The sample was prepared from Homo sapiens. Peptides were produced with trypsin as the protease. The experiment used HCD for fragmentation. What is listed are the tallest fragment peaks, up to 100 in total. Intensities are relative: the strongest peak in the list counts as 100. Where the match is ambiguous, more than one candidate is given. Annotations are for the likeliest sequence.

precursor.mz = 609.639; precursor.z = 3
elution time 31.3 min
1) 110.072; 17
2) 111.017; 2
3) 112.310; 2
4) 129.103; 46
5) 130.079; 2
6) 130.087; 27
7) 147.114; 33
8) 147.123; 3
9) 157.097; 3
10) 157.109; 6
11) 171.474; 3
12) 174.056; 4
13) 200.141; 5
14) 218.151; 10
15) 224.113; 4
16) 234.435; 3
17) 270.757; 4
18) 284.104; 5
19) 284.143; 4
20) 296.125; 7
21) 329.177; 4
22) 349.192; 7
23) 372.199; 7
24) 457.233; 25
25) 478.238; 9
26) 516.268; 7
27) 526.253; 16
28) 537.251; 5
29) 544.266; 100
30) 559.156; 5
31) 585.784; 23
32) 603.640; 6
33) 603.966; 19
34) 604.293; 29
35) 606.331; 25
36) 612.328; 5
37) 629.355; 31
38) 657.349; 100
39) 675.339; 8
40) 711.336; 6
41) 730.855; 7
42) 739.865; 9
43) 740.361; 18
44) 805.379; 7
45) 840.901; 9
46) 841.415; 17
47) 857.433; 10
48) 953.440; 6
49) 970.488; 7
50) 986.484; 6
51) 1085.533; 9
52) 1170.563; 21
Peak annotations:
147.114	y1 +K
218.151	y2 +A
349.192	y3 +M
478.238	y4 +E
606.331	y5 +K
372.199	y6²⁺ +H
857.433	y7 +N
986.484	y8 +E
537.251	y9²⁺ +S
1170.563	y10 +P
585.784	y10²⁺
457.233	b3 +RWN
544.266	b4 +S
657.349	b5 +L
329.177	b5²⁺
970.488	b8 +PSE
675.339	b11²⁺ +NHK
739.865	b12²⁺ +E
805.379	b13²⁺ +M
840.901	b14²⁺ +A
129.103	y1-H2O
130.087	y1-NH3
200.141	y2-H2O
526.253	b4-H2O
953.440	b8-NH3
730.855	b12-H2O²⁺
516.268	a4
629.355	a5
603.640	p-H2O³⁺
603.966	p-NH3³⁺
110.072	H immonium
Top candidate: RWNSLPSENHKEMAK 99%
Chemical formula: C78H123N25O24S | Theoretical neutral mass: 1825.8894 Da | Backbone bonds with an ion: 12 of 14 | Protein: Mitochondrial import receptor subunit TOM34 (TOMM34, Q15785) | Location: 157-171 | Organism: Homo sapiens | Observed mass: 1825.895 Da